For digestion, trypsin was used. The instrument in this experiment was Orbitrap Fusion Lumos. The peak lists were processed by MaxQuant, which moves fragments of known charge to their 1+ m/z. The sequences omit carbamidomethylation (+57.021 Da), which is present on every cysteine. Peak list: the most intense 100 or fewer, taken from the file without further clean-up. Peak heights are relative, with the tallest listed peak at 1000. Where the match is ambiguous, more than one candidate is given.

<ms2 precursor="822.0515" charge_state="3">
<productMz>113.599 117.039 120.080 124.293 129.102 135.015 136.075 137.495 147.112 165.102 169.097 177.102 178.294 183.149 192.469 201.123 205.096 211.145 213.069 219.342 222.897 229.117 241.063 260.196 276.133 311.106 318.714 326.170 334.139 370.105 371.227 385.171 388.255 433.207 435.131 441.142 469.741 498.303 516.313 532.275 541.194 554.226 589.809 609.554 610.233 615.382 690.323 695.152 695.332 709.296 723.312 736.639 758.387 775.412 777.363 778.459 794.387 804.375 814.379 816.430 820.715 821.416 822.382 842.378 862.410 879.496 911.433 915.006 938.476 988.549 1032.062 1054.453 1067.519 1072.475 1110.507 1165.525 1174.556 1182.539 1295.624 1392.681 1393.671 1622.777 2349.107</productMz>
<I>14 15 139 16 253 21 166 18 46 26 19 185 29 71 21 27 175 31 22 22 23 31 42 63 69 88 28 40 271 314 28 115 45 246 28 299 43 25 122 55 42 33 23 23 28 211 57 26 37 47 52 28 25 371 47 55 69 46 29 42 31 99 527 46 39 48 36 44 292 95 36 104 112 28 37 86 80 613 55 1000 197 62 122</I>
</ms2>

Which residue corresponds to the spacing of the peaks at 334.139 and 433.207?
Peak-to-peak difference 99.068; matches valine (V), residue mass 99.068.

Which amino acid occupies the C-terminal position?
That is lysine (K).

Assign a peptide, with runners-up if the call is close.
GFEVVYM[Oxidation]TEPIDEYCVQQLK, 99%

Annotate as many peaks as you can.
- 120.080: Imm-F
- 129.102: y1-H2O
- 136.075: Imm-Y
- 147.112: y1
- 177.102: a2
- 183.149: PI-CO internal
- 201.123: EV-CO internal
- 205.096: b2
- 211.145: PI internal
- 229.117: EV internal
- 260.196: y2
- 311.106: YM[Oxidation] internal
- 326.170: PID internal
- 334.139: b3
- 371.227: y3-NH3
- 388.255: y3
- 433.207: b4
- 469.741: y7 2+
- 498.303: y4-H2O
- 516.313: y4
- 532.275: b5
- 541.194: YM[Oxidation]TE internal
- 615.382: y5
- 695.332: b6
- 758.387: y6-NH3
- 775.412: y6
- 814.379: a7
- 842.378: b7
- 938.476: y7
- 1054.453: b9-H2O
- 1067.519: y8
- 1165.525: y9-NH3
- 1182.539: y9
- 1295.624: y10
- 1392.681: y11
- 1622.777: y13

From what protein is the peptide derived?
Heat shock protein HSP 90-beta (Hsp90ab1, P11499), residues 507 to 526.

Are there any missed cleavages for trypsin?
No site was missed.